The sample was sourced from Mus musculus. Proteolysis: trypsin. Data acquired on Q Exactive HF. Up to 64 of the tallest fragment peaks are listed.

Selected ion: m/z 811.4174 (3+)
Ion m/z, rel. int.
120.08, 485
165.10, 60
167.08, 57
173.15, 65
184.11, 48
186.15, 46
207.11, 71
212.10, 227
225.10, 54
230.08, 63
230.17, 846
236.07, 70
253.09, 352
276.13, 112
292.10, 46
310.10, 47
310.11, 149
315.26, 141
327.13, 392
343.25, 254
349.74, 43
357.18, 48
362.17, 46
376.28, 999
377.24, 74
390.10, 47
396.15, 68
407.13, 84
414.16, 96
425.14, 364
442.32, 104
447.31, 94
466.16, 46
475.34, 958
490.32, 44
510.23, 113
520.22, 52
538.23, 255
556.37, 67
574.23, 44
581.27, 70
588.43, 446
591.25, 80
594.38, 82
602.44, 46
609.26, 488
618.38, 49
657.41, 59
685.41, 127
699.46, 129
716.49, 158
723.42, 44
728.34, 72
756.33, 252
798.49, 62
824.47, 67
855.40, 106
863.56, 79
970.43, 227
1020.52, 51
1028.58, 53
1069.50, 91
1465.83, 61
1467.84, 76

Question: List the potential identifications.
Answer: DHGDLAFVDVPNDSSFQIVK(+229.16) 99%

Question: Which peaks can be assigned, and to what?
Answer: y1 at 376.28 | y2 at 475.34 | whole tag at 230.17 | b6 at 609.26 | F immonium at 120.08 | y3 at 588.43 | int PND at 327.13 | b4 at 425.14 | b2 at 253.09 | b5 at 538.23 | b7 at 756.33 | b9 at 970.43 | int PN at 212.10 | y4 at 716.49 | b3 at 310.11 | y4-NH3 at 699.46 | a5 at 510.23 | int FQ at 276.13 | b8 at 855.40 | int PNDS at 414.16 | b10 at 1069.50 | b4-H2O at 407.13 | b6-H2O at 591.25 | y5 at 863.56 | a7 at 728.34 | a6 at 581.27 | int ND at 230.08 | a2 at 225.10 | b5-H2O at 520.22 | int GDLA at 357.18 | int PN-CO at 184.11 | int FVD at 362.17 | b3-H2O at 292.10

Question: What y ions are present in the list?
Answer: y1, y2, y3, y4 and y5.